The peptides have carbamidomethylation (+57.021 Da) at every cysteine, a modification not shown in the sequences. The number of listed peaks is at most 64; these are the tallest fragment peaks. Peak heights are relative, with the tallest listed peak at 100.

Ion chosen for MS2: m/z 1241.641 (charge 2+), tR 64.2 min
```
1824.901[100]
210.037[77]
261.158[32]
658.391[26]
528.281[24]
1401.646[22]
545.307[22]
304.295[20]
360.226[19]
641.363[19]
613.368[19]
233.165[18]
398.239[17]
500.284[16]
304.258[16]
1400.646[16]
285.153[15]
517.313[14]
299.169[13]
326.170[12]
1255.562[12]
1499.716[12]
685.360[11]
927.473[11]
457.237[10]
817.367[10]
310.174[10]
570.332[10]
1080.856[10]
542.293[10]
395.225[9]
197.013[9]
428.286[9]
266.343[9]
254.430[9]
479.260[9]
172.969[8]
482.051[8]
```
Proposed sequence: IFVANLPLDVTENELEDLFYK 0.99
Modified residues: none; Elemental formula: C116H176N24O36; Theoretical neutral mass: 2481.2679 Da; Backbone bonds with an ion: 11 of 20; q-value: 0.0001; Taxon: Toxoplasma gondii; Precursor neutral mass: 2481.267 Da
Peak identities:
310.174  y2
457.237  y3
570.332  y4
685.360  y5
927.473  y7
1400.646  y11
1499.716  y12
1824.901  y15
261.158  b2
360.226  b3
545.307  b5
658.391  b6
528.281  b5-17
641.363  b6-17
233.165  a2
517.313  a5
285.153  int VAN
299.169  int ANL
326.170  int PLD
398.239  int VANL
1401.646  y11+i

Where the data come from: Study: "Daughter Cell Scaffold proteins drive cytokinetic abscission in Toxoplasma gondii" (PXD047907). The biological source of the sample is Toxoplasma gondii GT1. The study characterises Daughter Cell Scaffold proteins (DCS1, DCS2, PP2A-B2/DCS3) needed for cytokinetic abscission in Toxoplasma gondii tachyzoites. HA-tagged auxin-degradable strains and the parental Tir1 strain were used in anti-HA co-immunoprecipitations, with input and bound fractions analysed by mass spectrometry to find interacting partners. The peptides result from digestion with trypsin. Source instrument: Q Exactive.